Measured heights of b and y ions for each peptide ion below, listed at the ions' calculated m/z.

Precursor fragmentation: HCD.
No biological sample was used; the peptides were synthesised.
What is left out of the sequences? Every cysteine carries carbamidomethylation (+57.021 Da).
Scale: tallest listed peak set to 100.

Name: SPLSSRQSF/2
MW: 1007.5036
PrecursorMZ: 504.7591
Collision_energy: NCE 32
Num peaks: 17
166.09 8 y1
185.09 27 b2
253.12 4 y2
298.18 8 b3
378.70 3 b7++
385.21 3 b4
412.72 2 y7++
422.22 2 b8++
461.24 29 y8++
537.28 3 y4
624.31 21 y5
628.34 2 b6
711.34 100 y6
756.40 3 b7
824.43 63 y7
843.43 2 b8
921.48 4 y8

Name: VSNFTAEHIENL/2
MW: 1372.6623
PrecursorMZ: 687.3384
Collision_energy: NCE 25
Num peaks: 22
132.10 22 y1
187.11 39 b2
246.14 55 y2
301.15 61 b3
375.19 11 y3
448.22 25 b4
537.27 7 y9++
549.27 8 b5
564.77 11 b10++
594.29 14 y10++
621.79 27 b11++
625.33 13 y5
754.37 14 y6
825.41 41 y7
886.41 15 b8
926.46 100 y8
999.49 19 b9
1073.53 48 y9
1128.53 49 b10
1187.57 31 y10
1242.57 6 b11
1274.60 27 y11

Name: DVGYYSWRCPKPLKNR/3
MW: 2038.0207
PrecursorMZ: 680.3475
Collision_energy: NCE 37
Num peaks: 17
175.12 55 y1
215.10 35 b2
272.12 31 b3
289.16 6 y2
314.20 6 y5++
417.26 8 y3
435.19 3 b4
530.34 9 y4
584.84 3 y9++
627.39 67 y5
677.88 11 y10++
721.40 31 y11++
802.93 51 y12++
852.54 22 y7
884.46 21 y13++
912.97 100 y14++
1012.57 11 y8